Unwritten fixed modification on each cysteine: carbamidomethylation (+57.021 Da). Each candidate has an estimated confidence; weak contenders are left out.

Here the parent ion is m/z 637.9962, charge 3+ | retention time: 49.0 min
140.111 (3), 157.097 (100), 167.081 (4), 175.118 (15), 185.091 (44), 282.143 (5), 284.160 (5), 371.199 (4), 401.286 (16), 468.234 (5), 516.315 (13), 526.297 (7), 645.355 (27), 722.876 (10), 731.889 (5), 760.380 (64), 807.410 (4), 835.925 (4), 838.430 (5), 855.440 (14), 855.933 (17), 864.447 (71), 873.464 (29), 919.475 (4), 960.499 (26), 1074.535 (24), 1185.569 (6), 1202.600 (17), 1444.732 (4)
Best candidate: SPPSVK(+114.04)QNSLDEDLIR
Estimated probability: 0.99
Runners-up: none
Formula: C80H134N24O30 | Precursor mass error: -1.6 ppm | Source protein: Ubiquitin-like modifier-activating enzyme 1 (Uba1, Q02053) | Organism: Mus musculus
Ions assigned:
a2: 157.097
y14(2+): 864.447
y6: 760.380
b2: 185.091
y7: 873.464
y5: 645.355
y8: 960.499
y9: 1074.535
y14-NH3(2+): 855.933
y10: 1202.600
y3: 401.286
y1: 175.118
y14-H2O(2+): 855.440
y4: 516.315
y11(2+): 722.876
internal-PSVK(+114.04): 526.297
y10-NH3: 1185.569
b3: 282.143
b8-NH3(2+): 468.234
internal-PSV: 284.160
b7: 838.430
y13-NH3(2+): 807.410
y11: 1444.732
b2-H2O: 167.081
internal-K(+114.04)Q: 371.199

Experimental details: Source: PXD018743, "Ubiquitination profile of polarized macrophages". The sample analysed here came from Mus musculus. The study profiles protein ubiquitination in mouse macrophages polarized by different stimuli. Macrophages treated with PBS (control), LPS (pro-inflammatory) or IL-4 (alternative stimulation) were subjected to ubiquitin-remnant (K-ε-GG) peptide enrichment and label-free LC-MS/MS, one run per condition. Recorded for this sample: material: macrophages; treatment: lipopolysaccharide; extract: K-ε-GG ubiquitin remnant peptide enrichment. Digestion was done with trypsin. Fragmentation was carried out by HCD, with Q Exactive as the instrument.